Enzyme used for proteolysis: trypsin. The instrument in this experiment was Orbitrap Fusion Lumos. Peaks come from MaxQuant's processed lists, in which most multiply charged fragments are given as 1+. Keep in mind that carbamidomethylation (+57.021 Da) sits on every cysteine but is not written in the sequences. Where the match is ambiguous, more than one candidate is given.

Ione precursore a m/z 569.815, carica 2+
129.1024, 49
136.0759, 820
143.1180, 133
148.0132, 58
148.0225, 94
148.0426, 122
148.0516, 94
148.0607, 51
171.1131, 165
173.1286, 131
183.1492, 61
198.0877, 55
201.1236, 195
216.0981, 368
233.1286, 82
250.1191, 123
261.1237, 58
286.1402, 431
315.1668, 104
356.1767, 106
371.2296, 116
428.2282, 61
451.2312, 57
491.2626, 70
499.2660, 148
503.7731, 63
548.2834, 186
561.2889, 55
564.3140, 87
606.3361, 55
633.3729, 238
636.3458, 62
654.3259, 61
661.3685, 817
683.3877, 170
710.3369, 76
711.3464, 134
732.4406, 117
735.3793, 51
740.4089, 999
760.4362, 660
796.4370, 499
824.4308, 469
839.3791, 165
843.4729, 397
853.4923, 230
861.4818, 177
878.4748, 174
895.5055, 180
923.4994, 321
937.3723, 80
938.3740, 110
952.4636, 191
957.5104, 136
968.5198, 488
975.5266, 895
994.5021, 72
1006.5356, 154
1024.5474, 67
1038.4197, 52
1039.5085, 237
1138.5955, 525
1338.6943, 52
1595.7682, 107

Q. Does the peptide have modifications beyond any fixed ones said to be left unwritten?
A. Yes, the peptide carries a heavy SILAC label on R11.

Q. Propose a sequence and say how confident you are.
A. VADIGLAAWGR(+10.01)
Estimated confidence: firm, 99%
Competing matches: none close

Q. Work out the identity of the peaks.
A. 143.1180 (a2) | 171.1131 (b2) | 286.1402 (b3) | 428.2282 (y3) | 499.2660 (y4) | 683.3877 (y6) | 740.4089 (y7) | 853.4923 (y8) | 968.5198 (y9)

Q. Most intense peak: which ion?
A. The signal at m/z 740.4089 corresponds to y7, namely the last 7 residues (GLAAWGR), charge 1+.